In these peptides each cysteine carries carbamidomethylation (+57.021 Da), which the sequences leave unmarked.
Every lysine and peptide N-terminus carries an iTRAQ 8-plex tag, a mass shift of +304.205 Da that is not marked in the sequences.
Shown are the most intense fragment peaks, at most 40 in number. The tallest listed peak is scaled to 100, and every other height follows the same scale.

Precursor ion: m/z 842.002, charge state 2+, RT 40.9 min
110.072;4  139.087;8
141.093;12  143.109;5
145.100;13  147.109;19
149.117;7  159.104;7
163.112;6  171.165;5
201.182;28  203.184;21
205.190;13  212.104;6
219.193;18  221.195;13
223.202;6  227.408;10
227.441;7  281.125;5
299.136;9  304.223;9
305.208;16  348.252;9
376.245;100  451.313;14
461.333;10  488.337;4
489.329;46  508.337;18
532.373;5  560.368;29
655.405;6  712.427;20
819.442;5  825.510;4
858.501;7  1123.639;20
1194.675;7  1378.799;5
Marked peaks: y1 +K at 451.313, y2 +G at 508.337, y3 +F at 655.405, y4 +G at 712.427, y5 +I at 825.510, y8 +PNS at 1123.639, y9 +A at 1194.675, b1 +A at 376.245, b2 +I at 489.329, b3 +A at 560.368, b6 +PNS at 858.501, a1 at 348.252, a2 at 461.333, a3 at 532.373, PN internal at 212.104, PNS-H2O internal at 281.125, PNS internal at 299.136
Hits: {"AIAPNSIGFGK": 0.99}
Mods: only the fixed ones
Formula: C63[13C]14H127N19[15N]2O20
Measured neutral mass: 1681.989 Da

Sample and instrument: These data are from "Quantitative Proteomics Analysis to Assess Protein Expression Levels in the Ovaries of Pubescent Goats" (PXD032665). This sample is of Capra hircus origin. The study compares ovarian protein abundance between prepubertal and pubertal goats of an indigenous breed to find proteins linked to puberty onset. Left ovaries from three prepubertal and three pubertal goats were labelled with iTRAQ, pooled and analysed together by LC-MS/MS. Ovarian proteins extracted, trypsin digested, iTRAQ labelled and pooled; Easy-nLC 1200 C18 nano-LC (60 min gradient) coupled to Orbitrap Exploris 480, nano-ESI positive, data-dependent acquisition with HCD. Sample conditions: strain: Anhui white goat; material: ovary; itraq mix: prepubertal and pubertal ovaries. The enzyme used for digestion was trypsin.